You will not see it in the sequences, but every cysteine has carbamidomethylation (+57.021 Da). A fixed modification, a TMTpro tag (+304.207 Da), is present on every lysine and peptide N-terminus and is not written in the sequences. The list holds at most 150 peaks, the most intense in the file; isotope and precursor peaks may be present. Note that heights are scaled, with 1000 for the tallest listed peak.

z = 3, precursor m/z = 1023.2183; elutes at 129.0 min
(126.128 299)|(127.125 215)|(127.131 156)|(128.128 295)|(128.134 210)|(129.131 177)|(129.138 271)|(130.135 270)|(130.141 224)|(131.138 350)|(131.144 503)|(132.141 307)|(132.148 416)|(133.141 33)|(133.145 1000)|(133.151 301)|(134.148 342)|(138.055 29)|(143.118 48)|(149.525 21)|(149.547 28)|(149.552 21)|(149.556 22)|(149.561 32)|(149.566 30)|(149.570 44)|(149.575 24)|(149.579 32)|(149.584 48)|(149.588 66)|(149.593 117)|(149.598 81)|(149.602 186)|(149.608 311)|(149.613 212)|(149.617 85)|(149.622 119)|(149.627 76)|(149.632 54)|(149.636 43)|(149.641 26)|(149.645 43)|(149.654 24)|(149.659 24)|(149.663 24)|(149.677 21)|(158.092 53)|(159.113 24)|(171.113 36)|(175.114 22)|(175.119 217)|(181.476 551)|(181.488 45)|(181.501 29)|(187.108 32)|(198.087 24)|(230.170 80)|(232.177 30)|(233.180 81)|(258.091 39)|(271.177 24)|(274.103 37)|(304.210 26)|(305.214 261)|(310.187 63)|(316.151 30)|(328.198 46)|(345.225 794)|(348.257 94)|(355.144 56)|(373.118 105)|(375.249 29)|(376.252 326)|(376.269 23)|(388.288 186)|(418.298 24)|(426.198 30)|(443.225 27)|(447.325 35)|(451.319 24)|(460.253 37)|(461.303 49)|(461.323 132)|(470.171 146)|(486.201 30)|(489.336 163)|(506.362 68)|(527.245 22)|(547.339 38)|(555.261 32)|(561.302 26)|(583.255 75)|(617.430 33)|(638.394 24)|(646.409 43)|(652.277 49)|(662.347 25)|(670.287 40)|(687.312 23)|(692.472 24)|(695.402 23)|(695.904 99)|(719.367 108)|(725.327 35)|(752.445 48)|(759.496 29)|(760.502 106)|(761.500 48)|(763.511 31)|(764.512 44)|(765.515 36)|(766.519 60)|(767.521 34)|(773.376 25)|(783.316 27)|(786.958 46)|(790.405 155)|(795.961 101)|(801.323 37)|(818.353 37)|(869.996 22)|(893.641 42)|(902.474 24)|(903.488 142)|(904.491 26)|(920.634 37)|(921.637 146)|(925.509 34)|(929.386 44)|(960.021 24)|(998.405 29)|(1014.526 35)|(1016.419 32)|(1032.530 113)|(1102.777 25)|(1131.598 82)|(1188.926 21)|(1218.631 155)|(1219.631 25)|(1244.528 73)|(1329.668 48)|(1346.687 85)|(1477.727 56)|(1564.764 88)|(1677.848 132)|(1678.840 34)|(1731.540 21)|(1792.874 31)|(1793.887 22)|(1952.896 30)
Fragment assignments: y1 +R (175.119), y3 +GI (345.225), y4 +D (460.253), y5 +T (561.302), y6 +T (662.347), y7 +G (719.367), y8 +A (790.405), y9 +I (903.488), y10 +E (1032.530), y11 +V (1131.598), y12 +S (1218.631), y13 +Q (1346.687), y14 +M (1477.727), y15 +S (1564.764), y16 +L (1677.848), y17 +D (1792.874), y18 +C (1952.896), b1 +A (376.252), b2 +L (489.336), b3 +K (921.637), b3++ (461.323), b6++ +PPC (638.394), b7++ +D (695.904), b8++ +L (752.445), b9++ +S (795.961), b11++ +MQ (925.509), y1-NH3 (158.092), y2-NH3 (271.177), y3-NH3 (328.198), y4-NH3 (443.225), y8-NH3 (773.376), y10-H2O (1014.526), y13-NH3 (1329.668), b9-H2O++ (786.958), b12-H2O++ (960.021), a1 (348.257), a3 (893.641), GI-CO internal (143.118), SV-CO internal (159.113), GI internal (171.113), SV internal (187.108), PC internal (258.091), TDG internal (274.103), DLS internal (316.151), PPC internal (355.144), PCD internal (373.118), PPCD internal (470.171), PCDL internal (486.201), PPCDL internal (583.255), PPCDLS internal (670.287), intact tag (305.214), reporter (126.128), reporter (127.125), reporter (127.131), reporter (128.128), reporter (128.134), reporter (129.131), reporter (129.138), reporter (130.135), reporter (130.141), reporter (131.138), reporter (131.144), reporter (132.141), reporter (132.148), reporter (133.141), reporter (133.145), reporter (133.151), reporter (134.148), y9 isotope (904.491), y12 isotope (1219.631), y16 isotope (1678.840), y17 isotope (1793.887)
Ranking:
1) ALKPPCDLSMQSVEIAGTTDGIR - almost certain, 99%
Chemical formula: C119[13C]14H225N31[15N]4O42S2; Calculated mass: 3066.6339 Da; Mass error: -0.3 ppm; Share of listed intensity explained: 70%; Backbone bonds with an ion: 20 of 22; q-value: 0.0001; Source protein: Long-chain-fatty-acid--CoA ligase 1 (Acsl1, P41216); Position in protein: 50-72; Taxon: Mus musculus; Order taken from the database: G21-I22

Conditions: Organisms in this study: Homo sapiens and Mus musculus. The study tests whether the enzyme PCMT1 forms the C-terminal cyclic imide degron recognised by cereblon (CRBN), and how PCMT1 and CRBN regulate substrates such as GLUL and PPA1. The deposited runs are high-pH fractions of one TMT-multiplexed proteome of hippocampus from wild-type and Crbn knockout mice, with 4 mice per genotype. Sample details: run type: fraction series; material: hippocampus; tmt channels: wild type and Crbn knockout mice (4 each); fraction: 14. The proteins underwent trypsin digestion. Setup: Orbitrap Eclipse, HCD.